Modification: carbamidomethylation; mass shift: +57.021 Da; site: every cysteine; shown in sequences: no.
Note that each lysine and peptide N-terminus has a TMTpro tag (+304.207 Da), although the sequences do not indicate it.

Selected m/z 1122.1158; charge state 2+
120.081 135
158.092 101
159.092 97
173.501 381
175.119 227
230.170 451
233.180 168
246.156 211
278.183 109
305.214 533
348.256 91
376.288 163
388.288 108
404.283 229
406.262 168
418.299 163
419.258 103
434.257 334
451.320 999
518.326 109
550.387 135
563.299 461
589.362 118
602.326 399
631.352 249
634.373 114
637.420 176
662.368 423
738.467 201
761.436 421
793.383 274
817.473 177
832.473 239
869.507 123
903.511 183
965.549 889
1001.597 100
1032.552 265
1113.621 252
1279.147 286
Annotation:
| m/z | ion |
|---|---|
| 159.092 | imm W |
| 305.214 | cleaved tag |
| 406.262 | a1 |
| 434.257 | b1 |
| 451.320 | y1 |
| 550.387 | y2 |
| 563.299 | b2 |
| 634.373 | a3 |
| 637.420 | y3 |
| 662.368 | b3 |
| 738.467 | y4 |
| 761.436 | b4 |
| 832.473 | b5 |
| 869.507 | y5 |
| 903.511 | b6 |
| 1032.552 | b7 |
Suggested sequence: EEVVAAEVGWMTSVK (99%)
Modified residues: only the fixed ones
Elemental formula: C88[13C]14H165N19[15N]4O30S
Mass error: +0.3 ppm
Intensity explained: 47%
Bond coverage: 12 of 14
From protein: Calcium-activated potassium channel subunit alpha-1 (Kcnma1, Q62976)
Location: 150-164
Taxon: Rattus norvegicus
Precursor neutral mass: 2242.217 Da
Order not fixed by the main ion series: V8-W10

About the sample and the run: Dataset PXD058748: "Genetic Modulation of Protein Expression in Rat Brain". The sample was obtained from Rattus norvegicus. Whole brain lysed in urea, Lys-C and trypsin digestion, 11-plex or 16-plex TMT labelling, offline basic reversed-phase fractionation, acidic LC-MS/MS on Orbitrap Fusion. Recorded for this sample: material: whole brain. The peptides come from proteins digested with trypsin. The instrument in this experiment was Orbitrap Fusion; ions were fragmented by HCD.